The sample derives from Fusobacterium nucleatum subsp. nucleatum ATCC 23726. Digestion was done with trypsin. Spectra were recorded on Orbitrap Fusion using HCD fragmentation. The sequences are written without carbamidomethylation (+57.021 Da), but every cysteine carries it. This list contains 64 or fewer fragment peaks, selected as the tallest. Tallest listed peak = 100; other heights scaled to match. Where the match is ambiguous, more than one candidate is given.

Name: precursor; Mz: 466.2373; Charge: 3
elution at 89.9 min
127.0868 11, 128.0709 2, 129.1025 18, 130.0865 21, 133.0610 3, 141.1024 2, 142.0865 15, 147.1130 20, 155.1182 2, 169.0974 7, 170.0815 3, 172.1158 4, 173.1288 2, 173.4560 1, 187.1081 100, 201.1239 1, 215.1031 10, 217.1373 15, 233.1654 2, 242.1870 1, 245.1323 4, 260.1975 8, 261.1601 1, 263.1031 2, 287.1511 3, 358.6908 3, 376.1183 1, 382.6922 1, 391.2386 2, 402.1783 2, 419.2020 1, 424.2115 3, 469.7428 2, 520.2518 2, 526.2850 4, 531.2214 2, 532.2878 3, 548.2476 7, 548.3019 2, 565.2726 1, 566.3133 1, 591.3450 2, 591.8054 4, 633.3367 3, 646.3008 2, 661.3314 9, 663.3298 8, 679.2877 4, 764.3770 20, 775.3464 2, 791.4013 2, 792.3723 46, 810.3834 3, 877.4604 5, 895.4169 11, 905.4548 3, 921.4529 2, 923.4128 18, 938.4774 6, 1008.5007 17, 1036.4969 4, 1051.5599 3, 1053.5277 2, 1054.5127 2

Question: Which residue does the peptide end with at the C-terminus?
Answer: Lysine (K).

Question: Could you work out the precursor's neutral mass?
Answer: The value is 1395.690 Da, the product of (m/z − 1.00728) and 3.

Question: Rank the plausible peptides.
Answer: DVMLFRDEMLK, probability 99%

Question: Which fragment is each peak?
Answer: 187.11: a(2), 130.09: y(1)-NH3, 147.11: y(1), 129.10: y(1)-H2O, 215.10: b(2), 260.20: y(2), 548.25: internal-FRDE, 938.48: y(7), 591.81: y(9)^2, 526.29: y(8)^2, 1051.56: y(8), 532.29: internal-LFRD, 548.30: internal-MLFR, 469.74: y(7)^2, 921.45: y(7)-NH3, 391.24: y(3), 242.19: y(2)-H2O, 419.20: internal-FRD, 376.12: internal-DEM

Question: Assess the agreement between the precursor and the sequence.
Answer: The error is +0.7 ppm, given a calculated m/z of 466.2370.

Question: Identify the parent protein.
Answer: Methyltransferase domain protein (HMPREF0397_0624, D5RBN9), residues 171 to 181.

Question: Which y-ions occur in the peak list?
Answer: y1, y2, y3, y7, y8 and y9.

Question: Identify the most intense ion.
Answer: Assignment for m/z 187.1081: a(2), i.e. the first 2 residues (DV), charge 1+, minus CO.